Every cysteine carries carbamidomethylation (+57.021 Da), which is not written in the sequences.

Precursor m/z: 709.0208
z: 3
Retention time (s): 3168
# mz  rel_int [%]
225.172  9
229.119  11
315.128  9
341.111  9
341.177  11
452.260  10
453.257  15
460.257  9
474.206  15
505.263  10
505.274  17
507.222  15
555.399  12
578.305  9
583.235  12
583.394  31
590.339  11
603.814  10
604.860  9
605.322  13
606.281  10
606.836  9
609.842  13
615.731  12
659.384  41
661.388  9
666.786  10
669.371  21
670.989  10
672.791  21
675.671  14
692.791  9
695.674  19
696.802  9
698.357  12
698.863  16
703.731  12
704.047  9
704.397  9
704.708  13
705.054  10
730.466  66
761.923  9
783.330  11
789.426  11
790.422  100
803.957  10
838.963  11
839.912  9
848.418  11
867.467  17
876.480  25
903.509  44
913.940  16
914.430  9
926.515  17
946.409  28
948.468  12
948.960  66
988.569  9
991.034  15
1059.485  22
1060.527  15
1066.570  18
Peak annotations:
* 452.260 = y7++
* 590.339 = y9++
* 659.384 = y5+
* 790.422 = y6+
* 839.912 = y13-NH3++
* 848.418 = y13++
* 903.509 = y7+
* 946.409 = b8+
* 948.468 = y15++
* 1059.485 = b9+
* 1066.570 = y8+
Match: TKAEEEEELYLMNELKR (0.90)
Modifications: none | Precursor error: -0.1 ppm | Bonds covered: 7 of 16 | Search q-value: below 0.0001 | Precursor neutral mass: 2124.041 Da

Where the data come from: Origin (species): Adineta vaga. Sample details: material: whole animal soluble protein extract. Proteins were subjected to digestion with trypsin. Which instrument? timsTOF Pro.